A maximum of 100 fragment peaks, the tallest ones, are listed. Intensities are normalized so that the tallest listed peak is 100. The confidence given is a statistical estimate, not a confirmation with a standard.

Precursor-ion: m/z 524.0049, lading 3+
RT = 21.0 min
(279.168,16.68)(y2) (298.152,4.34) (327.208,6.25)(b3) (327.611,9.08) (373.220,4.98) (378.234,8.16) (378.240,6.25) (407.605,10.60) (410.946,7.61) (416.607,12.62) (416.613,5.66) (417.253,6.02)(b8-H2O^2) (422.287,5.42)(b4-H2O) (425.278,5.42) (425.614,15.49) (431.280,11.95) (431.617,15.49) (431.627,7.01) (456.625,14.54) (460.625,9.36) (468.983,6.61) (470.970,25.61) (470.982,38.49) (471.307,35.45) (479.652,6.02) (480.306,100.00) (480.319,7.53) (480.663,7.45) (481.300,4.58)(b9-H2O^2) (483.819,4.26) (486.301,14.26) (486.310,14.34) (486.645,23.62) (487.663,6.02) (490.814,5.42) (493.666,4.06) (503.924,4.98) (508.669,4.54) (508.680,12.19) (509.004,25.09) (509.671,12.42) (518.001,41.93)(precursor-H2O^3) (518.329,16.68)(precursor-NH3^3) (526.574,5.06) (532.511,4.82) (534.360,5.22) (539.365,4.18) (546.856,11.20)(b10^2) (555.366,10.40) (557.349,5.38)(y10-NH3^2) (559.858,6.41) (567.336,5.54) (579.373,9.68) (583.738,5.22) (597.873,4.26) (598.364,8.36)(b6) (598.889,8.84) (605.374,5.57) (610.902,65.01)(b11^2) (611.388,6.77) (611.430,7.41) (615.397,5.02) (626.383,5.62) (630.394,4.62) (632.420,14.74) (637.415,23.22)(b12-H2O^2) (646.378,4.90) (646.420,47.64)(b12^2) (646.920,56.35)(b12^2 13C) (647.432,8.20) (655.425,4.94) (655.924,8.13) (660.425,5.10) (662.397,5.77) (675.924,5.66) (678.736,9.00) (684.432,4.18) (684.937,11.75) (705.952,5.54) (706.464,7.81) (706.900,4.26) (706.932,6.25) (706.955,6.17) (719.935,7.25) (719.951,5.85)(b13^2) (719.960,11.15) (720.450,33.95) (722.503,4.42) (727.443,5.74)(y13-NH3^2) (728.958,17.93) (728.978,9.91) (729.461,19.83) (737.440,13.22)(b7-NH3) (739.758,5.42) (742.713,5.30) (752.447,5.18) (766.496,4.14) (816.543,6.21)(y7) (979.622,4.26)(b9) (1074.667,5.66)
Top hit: VARLSARPKIKAFL - 99%
Modifications: none
Elemental formula: C73H128N22O16
Theoretical neutral mass: 1568.9879 Da
Share of listed intensity explained: 29%
Backbone bonds with an ion: 8 of 13
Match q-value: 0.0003
Precursor neutral mass: 1568.993 Da

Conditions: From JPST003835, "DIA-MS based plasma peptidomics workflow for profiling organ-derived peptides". The sample was sourced from Mus musculus. Conditions of this sample: material: liver; extract: endogenous peptide extract. Keep in mind that nobody digested this sample with a protease before measuring it. The mass spectrometer used for acquisition was timsTOF HT.